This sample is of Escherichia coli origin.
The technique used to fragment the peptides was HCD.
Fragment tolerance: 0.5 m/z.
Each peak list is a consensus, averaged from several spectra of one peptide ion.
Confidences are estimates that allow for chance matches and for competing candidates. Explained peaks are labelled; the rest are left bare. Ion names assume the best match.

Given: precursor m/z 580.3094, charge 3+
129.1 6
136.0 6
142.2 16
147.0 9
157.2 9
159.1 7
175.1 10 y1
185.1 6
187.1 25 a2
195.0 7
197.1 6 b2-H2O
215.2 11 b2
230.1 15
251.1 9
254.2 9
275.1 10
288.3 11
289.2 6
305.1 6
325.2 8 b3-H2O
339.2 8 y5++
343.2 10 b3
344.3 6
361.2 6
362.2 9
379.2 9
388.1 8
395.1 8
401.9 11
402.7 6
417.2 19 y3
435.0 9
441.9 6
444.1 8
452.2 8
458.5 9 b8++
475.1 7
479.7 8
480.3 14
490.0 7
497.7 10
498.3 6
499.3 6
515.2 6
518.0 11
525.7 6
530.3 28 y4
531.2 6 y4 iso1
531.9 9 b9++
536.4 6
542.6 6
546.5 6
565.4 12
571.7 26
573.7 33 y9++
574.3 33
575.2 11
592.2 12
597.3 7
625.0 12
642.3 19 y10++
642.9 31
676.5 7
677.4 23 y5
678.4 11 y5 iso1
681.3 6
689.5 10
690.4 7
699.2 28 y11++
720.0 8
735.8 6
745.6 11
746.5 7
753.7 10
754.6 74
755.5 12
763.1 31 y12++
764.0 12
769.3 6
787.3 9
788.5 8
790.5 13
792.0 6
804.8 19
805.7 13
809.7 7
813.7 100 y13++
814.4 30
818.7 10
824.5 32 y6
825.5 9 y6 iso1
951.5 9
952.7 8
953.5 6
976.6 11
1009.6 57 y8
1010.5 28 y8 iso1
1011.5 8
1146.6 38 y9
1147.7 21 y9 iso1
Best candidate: ITQLHHGQFFLQNR (very high)
PTMs: none
Molecular formula: C79H119N25O20
Monoisotopic mass: 1737.9063 Da
Intensity explained: 42%
Cleavages seen: 11 of 13
Source protein: Sensor protein BasS (basS, P30844)
Residues: 328-341
Organism: Escherichia coli